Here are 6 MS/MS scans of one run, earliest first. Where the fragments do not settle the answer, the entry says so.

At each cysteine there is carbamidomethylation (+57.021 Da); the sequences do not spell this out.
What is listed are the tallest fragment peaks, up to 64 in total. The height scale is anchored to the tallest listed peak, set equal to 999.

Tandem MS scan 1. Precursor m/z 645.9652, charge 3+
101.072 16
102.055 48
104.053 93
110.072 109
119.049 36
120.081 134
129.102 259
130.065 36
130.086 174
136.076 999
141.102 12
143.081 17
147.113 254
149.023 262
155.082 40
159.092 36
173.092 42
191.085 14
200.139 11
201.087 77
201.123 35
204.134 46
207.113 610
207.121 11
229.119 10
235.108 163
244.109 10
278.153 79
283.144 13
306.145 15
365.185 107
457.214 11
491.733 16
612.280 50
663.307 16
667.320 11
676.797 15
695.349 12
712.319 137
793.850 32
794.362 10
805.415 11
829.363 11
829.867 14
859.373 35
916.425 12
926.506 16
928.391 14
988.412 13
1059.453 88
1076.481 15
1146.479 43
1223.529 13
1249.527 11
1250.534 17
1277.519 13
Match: LGSFCLSEAGAGSDSFAMK picked at isotope +1
P(correct): 0.50
Other contenders: CPTDELSLSNCAVVNEK (confidence 0.05)
Peak annotations for the leading candidate:
E immonium	102.055
M immonium	104.053
F immonium	120.081
y1-18	129.102
y1-17	130.086
y1	147.113
y2	278.153
y5-18^2	283.144
y9^2	457.214

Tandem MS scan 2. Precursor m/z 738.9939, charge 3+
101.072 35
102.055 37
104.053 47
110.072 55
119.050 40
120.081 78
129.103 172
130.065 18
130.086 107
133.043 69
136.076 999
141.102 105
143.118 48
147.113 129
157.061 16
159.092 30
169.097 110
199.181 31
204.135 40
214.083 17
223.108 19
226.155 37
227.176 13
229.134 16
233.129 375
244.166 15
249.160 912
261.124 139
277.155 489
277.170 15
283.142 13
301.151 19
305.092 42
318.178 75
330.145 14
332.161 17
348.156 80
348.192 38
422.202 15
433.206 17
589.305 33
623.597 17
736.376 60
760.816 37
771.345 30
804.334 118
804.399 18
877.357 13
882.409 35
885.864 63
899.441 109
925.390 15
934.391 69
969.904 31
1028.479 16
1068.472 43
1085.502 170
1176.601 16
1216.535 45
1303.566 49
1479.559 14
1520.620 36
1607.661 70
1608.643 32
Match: YLAPYSGCSMGEYFRDNGK
P(correct): 0.99
Precursor mass error: +4.0 ppm; From protein: ATP synthase F(1) complex subunit alpha, mitochondrial (Atp5f1a, Q03265)
Peak annotations:
E immonium	102.055
M immonium	104.053
F immonium	120.081
y1-18	129.103
y1-17	130.086
C(cam) immonium	133.043
Y immonium	136.076
internal-AP-28	141.102
y1	147.113
internal-AP	169.097
y2	204.135
internal-PY-28	233.129
a2	249.160
internal-PY	261.124
b2	277.155
y3-17	301.151
internal-SGC	305.092
y3	318.178
internal-PYS-18	330.145
internal-APY	332.161
internal-PYS	348.156
b3	348.192
y4	433.206
y5	589.305
y6	736.376
y13^2	760.816
y14^2	804.334
y15-17^2	877.357
y7-17	882.409
y15^2	885.864
y7	899.441
y16-18^2	925.390
y16^2	934.391
y17^2	969.904
y8	1028.479
y9-17	1068.472
y9	1085.502
y10	1216.535
y11	1303.566
y13	1520.620
y14	1607.661
b14-18	1608.643

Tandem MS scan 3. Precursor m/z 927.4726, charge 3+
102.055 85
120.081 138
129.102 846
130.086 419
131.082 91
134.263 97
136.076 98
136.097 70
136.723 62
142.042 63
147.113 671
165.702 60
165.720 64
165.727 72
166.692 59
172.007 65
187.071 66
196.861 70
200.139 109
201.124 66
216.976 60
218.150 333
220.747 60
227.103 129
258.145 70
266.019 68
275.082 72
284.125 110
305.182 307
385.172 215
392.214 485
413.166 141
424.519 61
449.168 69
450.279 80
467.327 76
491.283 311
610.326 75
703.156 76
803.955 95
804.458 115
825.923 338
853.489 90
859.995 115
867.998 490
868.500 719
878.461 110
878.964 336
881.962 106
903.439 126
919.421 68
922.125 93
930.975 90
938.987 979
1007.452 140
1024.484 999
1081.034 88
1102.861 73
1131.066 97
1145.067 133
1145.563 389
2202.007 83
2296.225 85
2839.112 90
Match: RLQNFSYDQRELVLNPEGEVSSAK picked at isotope +1
P(correct): 0.90
Peak annotations:
E immonium	102.055
F immonium	120.081
y1-18	129.102
y1-17	130.086
Y immonium	136.076
y1	147.113
internal-EG	187.071
y2-18	200.139
y2-17	201.124
y2	218.150
internal-PE	227.103
internal-PEG	284.125
y3	305.182
y4	392.214
internal-PEGE	413.166
y5	491.283
y16^2	878.461
y16^2 iso1	878.964
b14^2	881.962
y9	903.439
b15^2	938.987
b8-17	1007.452
b8	1024.484
b19^2	1145.067
b19^2 iso1	1145.563

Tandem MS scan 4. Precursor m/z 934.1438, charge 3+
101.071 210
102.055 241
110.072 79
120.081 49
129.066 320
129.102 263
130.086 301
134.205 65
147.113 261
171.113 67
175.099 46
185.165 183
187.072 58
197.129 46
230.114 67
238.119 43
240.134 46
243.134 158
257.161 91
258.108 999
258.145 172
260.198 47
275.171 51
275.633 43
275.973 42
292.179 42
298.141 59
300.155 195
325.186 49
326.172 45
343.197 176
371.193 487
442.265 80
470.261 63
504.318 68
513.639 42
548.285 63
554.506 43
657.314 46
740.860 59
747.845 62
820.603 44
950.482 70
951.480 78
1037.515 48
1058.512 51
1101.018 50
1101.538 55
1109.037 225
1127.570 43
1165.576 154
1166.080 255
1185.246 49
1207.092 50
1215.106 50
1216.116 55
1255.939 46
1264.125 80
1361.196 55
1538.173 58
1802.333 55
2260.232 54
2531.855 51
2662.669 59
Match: AGELVLTSESSRYQFRNLAECLQK picked at isotope +1
P(correct): 0.90
From protein: Large ribosomal subunit protein mL62 (Mrpl58, Q8R035)
Peak annotations:
a2	101.071
E immonium	102.055
F immonium	120.081
b2	129.066
y1-18	129.102
y1-17	130.086
y1	147.113
internal-GE	187.072
a3	230.114
internal-EL	243.134
y2-18	257.161
b3	258.108
y2-17	258.145
y2	275.171
internal-GEL	300.155
a4	343.197
b4	371.193
a5	442.265
b5	470.261
y4	548.285
y15^2	950.482
y17^2	1058.512
y18^2	1109.037
y19^2	1165.576
y19^2 iso1	1166.080
y20^2	1215.106

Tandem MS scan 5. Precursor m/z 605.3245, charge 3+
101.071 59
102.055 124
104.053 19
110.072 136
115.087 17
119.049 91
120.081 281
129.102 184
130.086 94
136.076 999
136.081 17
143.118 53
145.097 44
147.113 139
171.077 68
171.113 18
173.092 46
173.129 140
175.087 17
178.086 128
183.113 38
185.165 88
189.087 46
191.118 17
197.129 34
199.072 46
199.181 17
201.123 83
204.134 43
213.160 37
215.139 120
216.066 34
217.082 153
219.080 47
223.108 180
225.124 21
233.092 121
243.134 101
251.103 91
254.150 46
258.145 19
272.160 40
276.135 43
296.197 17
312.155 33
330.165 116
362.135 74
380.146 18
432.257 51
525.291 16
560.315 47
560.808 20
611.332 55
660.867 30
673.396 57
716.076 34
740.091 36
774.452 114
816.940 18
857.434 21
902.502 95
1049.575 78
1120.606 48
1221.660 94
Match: YSELVTAFQTLQREK picked at isotope +1
P(correct): 0.99
From protein: Golgin subfamily A member 4 (Golga4, Q91VW5)
Peak annotations:
Q immonium	101.071
E immonium	102.055
F immonium	120.081
y1-18	129.102
y1-17	130.086
Y immonium	136.076
internal-TA-28	145.097
y1	147.113
internal-TA	173.092
internal-VT-28	173.129
internal-VT-18	183.113
internal-LV-28	185.165
internal-SE-28	189.087
internal-TL-18	197.129
internal-SE-18	199.072
internal-VT	201.123
internal-LV	213.160
internal-TL	215.139
internal-SE	217.082
a2	223.108
internal-EL-18	225.124
b2-18	233.092
internal-EL	243.134
b2	251.103
internal-VTA-18	254.150
y2-18	258.145
internal-VTA	272.160
internal-FQ	276.135
internal-SEL-18	312.155
internal-SEL	330.165
b3-18	362.135
b3	380.146
y3	432.257
y8^2	525.291
y4	560.315
y9^2	560.808
y10^2	611.332
y11^2	660.867
y5	673.396
y6	774.452
y14-17^2	816.940
y7	902.502
y8	1049.575
y9	1120.606
y10	1221.660

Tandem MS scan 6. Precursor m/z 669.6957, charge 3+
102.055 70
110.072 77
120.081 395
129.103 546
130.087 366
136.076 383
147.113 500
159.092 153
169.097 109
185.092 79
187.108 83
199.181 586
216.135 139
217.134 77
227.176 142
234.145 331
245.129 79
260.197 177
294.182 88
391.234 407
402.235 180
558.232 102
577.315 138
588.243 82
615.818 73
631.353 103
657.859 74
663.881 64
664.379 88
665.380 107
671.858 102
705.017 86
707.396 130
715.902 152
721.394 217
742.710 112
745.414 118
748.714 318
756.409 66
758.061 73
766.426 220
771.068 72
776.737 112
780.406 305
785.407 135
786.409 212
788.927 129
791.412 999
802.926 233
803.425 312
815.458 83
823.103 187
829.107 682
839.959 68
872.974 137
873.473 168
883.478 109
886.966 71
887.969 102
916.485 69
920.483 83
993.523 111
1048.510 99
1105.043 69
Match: DVRAILNRMCLVYPASK picked at isotope +1
P(correct): 0.90
From protein: Cytoskeleton-associated protein 5 (Ckap5, A2AGT5)
Peak annotations:
y1-18	129.103
y1-17	130.087
Y immonium	136.076
y1	147.113
a2	187.108
y2-18	216.135
y2	234.145
y4	402.235
b11^2	671.858
b12^2	721.394
b13^2	802.926
b13^2 iso1	803.425
b15^2	886.966
y15-17^2	887.969

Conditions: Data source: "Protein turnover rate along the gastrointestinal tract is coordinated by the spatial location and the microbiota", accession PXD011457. Biological source: Mus musculus. Recorded for this sample: fraction: SAX fraction pH 3. Cleavage enzyme: trypsin. Fragmentation mode: HCD.